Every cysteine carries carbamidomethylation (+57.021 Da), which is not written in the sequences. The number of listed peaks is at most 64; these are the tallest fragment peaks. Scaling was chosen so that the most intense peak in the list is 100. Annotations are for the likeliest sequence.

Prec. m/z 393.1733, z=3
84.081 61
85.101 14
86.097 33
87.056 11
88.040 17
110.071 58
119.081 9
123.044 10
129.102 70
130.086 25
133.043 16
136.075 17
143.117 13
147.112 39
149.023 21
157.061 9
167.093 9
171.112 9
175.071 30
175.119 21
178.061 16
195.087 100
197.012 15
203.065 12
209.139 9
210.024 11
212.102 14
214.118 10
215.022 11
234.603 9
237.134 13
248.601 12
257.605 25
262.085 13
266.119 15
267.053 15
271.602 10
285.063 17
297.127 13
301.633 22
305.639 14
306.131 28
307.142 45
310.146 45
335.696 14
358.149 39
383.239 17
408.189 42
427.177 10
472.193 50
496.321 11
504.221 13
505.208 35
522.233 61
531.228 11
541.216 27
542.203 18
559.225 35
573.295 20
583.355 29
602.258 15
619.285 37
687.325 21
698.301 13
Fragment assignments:
147.11,y1
307.14,y2
408.19,y3
522.23,y4
619.29,y5
310.15,y5²⁺
195.09,b2
358.15,b3
472.19,b4
559.23,b5
129.10,y1-H2O
130.09,y1-NH3
504.22,y4-H2O
505.21,y4-NH3
602.26,y5-NH3
301.63,y5-NH3²⁺
541.22,b5-H2O
542.20,b5-NH3
271.60,b5-NH3²⁺
427.18,b8-H2O²⁺
167.09,a2
531.23,a5
212.10,int PN
262.09,int TC
84.08,imm K-NH3
87.06,imm N
110.07,imm H
133.04,imm C(cam)
136.08,imm Y
Possible sequences:
1. GHYNSPNTCK	confident, 99%
Modified residues: only the fixed ones; Calculated monoisotopic mass: 1176.4982 Da; Explained intensity: 63%; Precursor neutral mass: 1176.498 Da

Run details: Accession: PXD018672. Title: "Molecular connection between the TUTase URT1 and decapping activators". Sample origin: Arabidopsis thaliana. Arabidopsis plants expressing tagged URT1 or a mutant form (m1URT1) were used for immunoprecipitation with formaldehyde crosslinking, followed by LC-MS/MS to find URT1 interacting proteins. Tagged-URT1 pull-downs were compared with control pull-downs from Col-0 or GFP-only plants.